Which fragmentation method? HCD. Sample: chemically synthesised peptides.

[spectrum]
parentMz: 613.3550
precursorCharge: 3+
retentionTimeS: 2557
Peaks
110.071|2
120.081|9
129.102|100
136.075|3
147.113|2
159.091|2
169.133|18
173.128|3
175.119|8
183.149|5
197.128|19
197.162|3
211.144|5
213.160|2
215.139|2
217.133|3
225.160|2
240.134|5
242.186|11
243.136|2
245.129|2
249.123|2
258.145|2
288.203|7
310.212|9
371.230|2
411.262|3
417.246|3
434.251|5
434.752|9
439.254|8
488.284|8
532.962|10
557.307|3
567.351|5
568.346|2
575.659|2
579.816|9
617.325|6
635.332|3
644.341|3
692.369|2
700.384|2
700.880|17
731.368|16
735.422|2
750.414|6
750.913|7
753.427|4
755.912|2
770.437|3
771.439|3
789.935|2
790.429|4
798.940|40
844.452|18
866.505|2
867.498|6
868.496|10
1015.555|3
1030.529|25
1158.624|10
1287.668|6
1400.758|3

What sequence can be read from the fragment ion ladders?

The precursor at m/z 613.3550, charge 3+, has a neutral mass of 1837.043 Da.

y-ion ladder, read starting at the C-terminus, from H2O plus a proton (19.018):
y1 175.119: +156.101 = R
y2 288.203: +113.084 = L/I
y3 417.246: +129.043 = E
y4 488.284: +71.038 = A
y5 617.325: +129.041 = E
y6 731.368: +114.043 = N
y7 844.452: +113.084 = L/I
y8 1030.529: +186.077 = W
y9 1158.624: +128.095 = K
y10 1287.668: +129.044 = E
y11 1400.758: +113.090 = L/I
Interval from the last y ion to the full peptide (MH+): 437.29 = residues not identified by this step

Reading, N- to C-terminus: [437.29 Da]LEKWLNEAELR (unresolved stretches are given as masses). L stands for leucine or isoleucine, which have the same mass.

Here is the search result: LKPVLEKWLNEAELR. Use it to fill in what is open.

The gap of 437.29 is LKPV, calculated 437.300.
Peptide mass: 1837.046 Da (calculated).

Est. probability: 0.99
Assignments:
  159.091 Imm-W
  169.133 int PV-CO
  175.119 y1
  197.128 int PV
  211.144 b4-NH3++
  213.160 int VL
  215.139 int LE-CO
  225.160 b2-NH3
  240.134 int EK-H2O
  242.186 b2
  243.136 int LE
  258.145 int EK
  288.203 y2
  310.212 int PVL
  371.230 int LEK
  417.246 y3
  439.254 int PVLE
  488.284 y4
  532.962 y13+++
  557.307 int LEKW
  567.351 int PVLEK
  575.659 y14+++
  579.816 y9++
  617.325 y5
  635.332 y10-H2O++
  644.341 y10++
  692.369 y11-NH3++
  700.880 y11++
  731.368 y6
  750.414 y12++
  750.913 y12++ iso1
  753.427 int PVLEKW
  789.935 y13-H2O++
  790.429 y13-NH3++
  798.940 y13++
  844.452 y7
  1030.529 y8
  1158.624 y9
  1287.668 y10
  1400.758 y11